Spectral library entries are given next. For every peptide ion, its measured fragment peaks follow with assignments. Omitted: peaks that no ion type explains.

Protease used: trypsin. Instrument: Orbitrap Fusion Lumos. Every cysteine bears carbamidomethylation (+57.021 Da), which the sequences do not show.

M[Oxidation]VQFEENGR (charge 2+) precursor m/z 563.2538
101.071 : 8 [imm Q]
102.055 : 2 [imm E]
120.081 : 1 [imm F]
158.092 : 2 [y1-NH3+]
175.119 : 6 [y1+]
183.113 : 4 [b2-CH4SO+]
215.114 : 1 [y2-NH3+]
219.116 : 89 [a2+]
228.135 : 1 [int VQ]
232.139 : 4 [y2+]
238.118 : 4 [y4++]
247.111 : 22 [b2+]
311.172 : 10 [b3-CH4SO+]
329.157 : 3 [y3-NH3+]
346.182 : 14 [y3+]
357.158 : 2 [b3-H2O+]
358.142 : 1 [b3-NH3+]
375.168 : 18 [b3+]
431.196 : 9 [y7-H2O++]
431.691 : 6 [y7-NH3++]
457.215 : 2 [y4-H2O+]
458.200 : 1 [y4-NH3+]
475.225 : 24 [y4+]
586.258 : 4 [y5-H2O+]
604.266 : 32 [y5+]
733.327 : 2 [y6-H2O+]
734.311 : 3 [y6-NH3+]
751.335 : 85 [y6+]
861.381 : 16 [y7-H2O+]
862.369 : 40 [y7-NH3+]
879.393 : 100 [y7+]
978.464 : 16 [y8+]
ID confidence: very strong, 99%